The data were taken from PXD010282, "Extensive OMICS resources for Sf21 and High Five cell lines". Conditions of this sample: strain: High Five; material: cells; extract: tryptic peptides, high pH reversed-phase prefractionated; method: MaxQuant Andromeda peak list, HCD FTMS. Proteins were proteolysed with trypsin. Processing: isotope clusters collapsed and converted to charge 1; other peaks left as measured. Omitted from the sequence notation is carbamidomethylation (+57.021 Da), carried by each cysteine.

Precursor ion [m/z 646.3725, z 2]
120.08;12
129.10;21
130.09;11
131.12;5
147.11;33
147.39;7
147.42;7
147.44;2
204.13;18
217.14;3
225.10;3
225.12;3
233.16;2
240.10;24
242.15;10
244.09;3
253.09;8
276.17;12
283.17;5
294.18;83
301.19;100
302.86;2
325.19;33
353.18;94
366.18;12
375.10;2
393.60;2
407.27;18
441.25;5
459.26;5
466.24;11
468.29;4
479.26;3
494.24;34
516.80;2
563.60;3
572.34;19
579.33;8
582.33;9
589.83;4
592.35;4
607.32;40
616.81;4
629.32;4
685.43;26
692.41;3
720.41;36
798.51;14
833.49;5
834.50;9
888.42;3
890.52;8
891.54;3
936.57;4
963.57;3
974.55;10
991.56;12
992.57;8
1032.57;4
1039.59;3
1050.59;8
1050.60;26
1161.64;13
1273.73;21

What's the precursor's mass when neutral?
The calculation (m/z − 1.00728) × 2 returns 1290.730 Da.

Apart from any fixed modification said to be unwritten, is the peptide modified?
No modification to report.

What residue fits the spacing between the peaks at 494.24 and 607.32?
A difference of 113.08 is observed; it matches leucine or isoleucine (L/I), residue mass 113.08.

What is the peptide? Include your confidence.
IQDHIIIGTPGK
Chance of being right: 0.99

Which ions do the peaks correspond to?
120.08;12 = unassigned
129.10;21 = y1-H2O
130.09;11 = y1-NH3
131.12;5 = unassigned
147.11;33 = y1
147.39;7 = unassigned
147.42;7 = unassigned
147.44;2 = unassigned
204.13;18 = y2
217.14;3 = unassigned
225.10;3 = DH-CO internal
225.12;3 = b2-NH3
233.16;2 = unassigned
240.10;24 = unassigned
242.15;10 = b2
244.09;3 = QD internal
253.09;8 = DH internal
276.17;12 = unassigned
283.17;5 = y3-H2O
294.18;83 = unassigned
301.19;100 = y3
302.86;2 = unassigned
325.19;33 = unassigned
353.18;94 = unassigned
366.18;12 = DHI internal
375.10;2 = unassigned
393.60;2 = unassigned
407.27;18 = unassigned
441.25;5 = y5-H2O
459.26;5 = y5
466.24;11 = a4
468.29;4 = y9 2+
479.26;3 = DHII internal
494.24;34 = b4
516.80;2 = y10-H2O 2+
563.60;3 = unassigned
572.34;19 = y6
579.33;8 = a5
582.33;9 = unassigned
589.83;4 = y11 2+
592.35;4 = unassigned
607.32;40 = b5
616.81;4 = unassigned
629.32;4 = unassigned
685.43;26 = y7
692.41;3 = a6
720.41;36 = b6
798.51;14 = y8
833.49;5 = b7
834.50;9 = unassigned
888.42;3 = unassigned
890.52;8 = b8
891.54;3 = unassigned
936.57;4 = unassigned
963.57;3 = unassigned
974.55;10 = unassigned
991.56;12 = b9
992.57;8 = unassigned
1032.57;4 = unassigned
1039.59;3 = unassigned
1050.59;8 = y10
1050.60;26 = unassigned
1161.64;13 = y11-NH3
1273.73;21 = unassigned

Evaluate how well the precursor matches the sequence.
Taking 646.3721 as the calculated m/z, the error equals +0.7 ppm.

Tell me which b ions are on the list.
b2, b4, b5, b6, b7, b8 and b9.